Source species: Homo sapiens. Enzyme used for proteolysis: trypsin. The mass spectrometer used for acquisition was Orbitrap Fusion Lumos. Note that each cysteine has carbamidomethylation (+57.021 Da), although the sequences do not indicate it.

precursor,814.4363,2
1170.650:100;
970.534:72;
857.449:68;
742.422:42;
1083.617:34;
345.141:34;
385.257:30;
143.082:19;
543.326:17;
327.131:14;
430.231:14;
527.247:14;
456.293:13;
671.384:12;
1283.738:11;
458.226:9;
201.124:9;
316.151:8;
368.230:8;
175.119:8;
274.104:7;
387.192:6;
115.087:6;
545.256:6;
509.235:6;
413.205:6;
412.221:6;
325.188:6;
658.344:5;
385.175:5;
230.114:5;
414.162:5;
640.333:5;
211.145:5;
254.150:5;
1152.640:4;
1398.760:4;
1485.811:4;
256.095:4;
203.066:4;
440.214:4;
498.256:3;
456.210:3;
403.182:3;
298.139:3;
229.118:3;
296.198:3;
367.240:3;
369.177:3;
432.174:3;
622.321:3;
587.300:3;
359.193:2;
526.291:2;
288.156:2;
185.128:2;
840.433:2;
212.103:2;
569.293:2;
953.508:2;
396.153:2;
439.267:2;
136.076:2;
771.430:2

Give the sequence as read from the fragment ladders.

At charge 2+, a precursor m/z of 814.4363 gives a neutral mass of 1626.858 Da.

y fragments, read from the C-terminus, starting with one water and one proton (19.018):
y1 175.119: +156.101 = R
y3 385.257: +210.138 = a gap, perhaps L/I + P
y4 456.293: +71.036 = A
y5 543.326: +87.033 = S
y6 671.384: +128.058 = Q
y7 742.422: +71.038 = A
y8 857.449: +115.027 = D
y9 970.534: +113.085 = L/I
y10 1083.617: +113.083 = L/I
y11 1170.650: +87.033 = S
y12 1283.738: +113.088 = L/I
y13 1398.760: +115.022 = D
Gap from the last y ion to MH+: 229.11 = a gap, perhaps Q + T

b fragments, read from the N-terminus, starting with one proton (1.007):
b2 143.082: +142.075 = a mass that would fit A + A
b3 230.114: +87.032 = S
b4 345.141: +115.027 = D
b5 458.226: +113.085 = L/I
b6 545.256: +87.030 = S
b7 658.344: +113.088 = L/I
b8 771.430: +113.086 = L/I

From these steps alone: [142.075 Da]SDLSLLDAQSA[210.138 Da]R. Mass does not tell L from I, so L stands for either.

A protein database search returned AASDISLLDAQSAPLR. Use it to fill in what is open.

142.075 Da is AA, whose residues add up to 142.074.
210.138 Da is PL, whose residues add up to 210.137.
Its calculated mass is 1626.858 Da, and the precursor gives 1626.858.

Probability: 99%
What each peak is:
175.12 → y1
385.26 → y3
456.29 → y4
543.33 → y5
671.38 → y6
742.42 → y7
857.45 → y8
970.53 → y9
1083.62 → y10
1170.65 → y11
1283.74 → y12
1398.76 → y13
143.08 → b2
230.11 → b3
345.14 → b4
458.23 → b5
545.26 → b6
658.34 → b7
771.43 → b8
368.23 → y3-NH3
439.27 → y4-NH3
953.51 → y9-NH3
1152.64 → y11-H2O
212.10 → b3-H2O
327.13 → b4-H2O
440.21 → b5-H2O
527.25 → b6-H2O
640.33 → b7-H2O
115.09 → a2
430.23 → a5
201.12 → internal IS
203.07 → internal SD
211.15 → internal PL
229.12 → internal DI
256.10 → internal ASD-H2O
274.10 → internal ASD
298.14 → internal SDI-H2O
316.15 → internal SDI
403.18 → internal SDIS